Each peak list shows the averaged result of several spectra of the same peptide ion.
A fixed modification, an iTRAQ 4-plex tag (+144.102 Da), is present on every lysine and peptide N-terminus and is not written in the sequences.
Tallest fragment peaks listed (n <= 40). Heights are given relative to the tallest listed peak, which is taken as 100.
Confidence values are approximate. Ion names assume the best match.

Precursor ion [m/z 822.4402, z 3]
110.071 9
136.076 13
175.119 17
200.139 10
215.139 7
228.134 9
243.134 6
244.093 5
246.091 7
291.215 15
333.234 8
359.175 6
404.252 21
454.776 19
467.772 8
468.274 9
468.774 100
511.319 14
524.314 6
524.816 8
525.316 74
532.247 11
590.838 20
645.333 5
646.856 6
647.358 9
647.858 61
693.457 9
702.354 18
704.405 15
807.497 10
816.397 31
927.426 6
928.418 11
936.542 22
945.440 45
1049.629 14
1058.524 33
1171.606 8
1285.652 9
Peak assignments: 175.119 = y1 +R, 532.247 = y4 +NNE, 645.333 = y5 +L, 702.354 = y6 +G, 816.397 = y7 +N, 945.440 = y8 +E, 1058.524 = y9 +L, 1171.606 = y10 +L, 1285.652 = y11 +N, 693.457 = b3 +KYI, 807.497 = b4 +N, 404.252 = b4^2, 936.542 = b5 +E, 468.774 = b5^2, 1049.629 = b6 +L, 525.316 = b6^2, 590.838 = b7^2 +M, 647.858 = b8^2 +N, 704.405 = b9^2 +L, 927.426 = y8-H2O, 928.418 = y8-NH3, 200.139 = int IN-CO, 215.139 = int EL-CO, 228.134 = int IN, 243.134 = int EL, 244.093 = int NE, 246.091 = int MN, 359.175 = int LMN, 136.076 = Y immonium
Leading candidate: KYINELMNLLENGLNNER
Assignment confidence: very high
Formula: C101[13C]6H177N29[15N]2O33S
Explained intensity: 85%
Residues whose order the peaks leave open: K1-I3, N15-E17

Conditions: Sample: Plasmodium falciparum. Acquired with HCD fragmentation.